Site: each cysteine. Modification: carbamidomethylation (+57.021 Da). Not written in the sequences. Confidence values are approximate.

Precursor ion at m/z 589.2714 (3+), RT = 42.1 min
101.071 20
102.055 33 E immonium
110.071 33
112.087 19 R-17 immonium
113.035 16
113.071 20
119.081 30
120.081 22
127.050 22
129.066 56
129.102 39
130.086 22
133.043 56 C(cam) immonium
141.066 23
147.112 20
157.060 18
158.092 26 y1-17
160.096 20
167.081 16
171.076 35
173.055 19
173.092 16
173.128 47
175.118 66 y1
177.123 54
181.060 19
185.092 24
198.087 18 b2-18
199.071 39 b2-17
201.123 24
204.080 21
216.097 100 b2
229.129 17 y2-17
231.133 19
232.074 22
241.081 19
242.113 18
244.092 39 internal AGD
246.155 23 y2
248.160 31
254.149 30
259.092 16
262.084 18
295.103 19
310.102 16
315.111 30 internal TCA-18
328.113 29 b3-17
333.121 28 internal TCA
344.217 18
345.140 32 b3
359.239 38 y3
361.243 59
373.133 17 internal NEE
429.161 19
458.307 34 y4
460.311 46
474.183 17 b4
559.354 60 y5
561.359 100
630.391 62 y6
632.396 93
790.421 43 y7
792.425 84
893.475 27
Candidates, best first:
1) TNEEAGDGTTCATVLAR (prob. 99%)
Molecular formula: C69H116N22O30S
Precursor mass error: -1.4 ppm
Matched intensity: 39%
Cleavages seen: 10 of 16
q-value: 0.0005

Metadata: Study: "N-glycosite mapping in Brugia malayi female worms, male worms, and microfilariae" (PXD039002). In terms of species, the sample is from Brugia malayi. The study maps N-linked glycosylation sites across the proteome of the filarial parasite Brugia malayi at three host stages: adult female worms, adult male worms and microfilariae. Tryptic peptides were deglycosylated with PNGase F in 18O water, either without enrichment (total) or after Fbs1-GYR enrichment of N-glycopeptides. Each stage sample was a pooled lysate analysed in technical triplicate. The sample: material: microfilariae; time: microfilariae; treatment: PNGase F deglycosylation in 18O water; extract: total tryptic peptides (no enrichment). The digestion used trypsin. The spectra come from Q Exactive, and fragmentation was by HCD.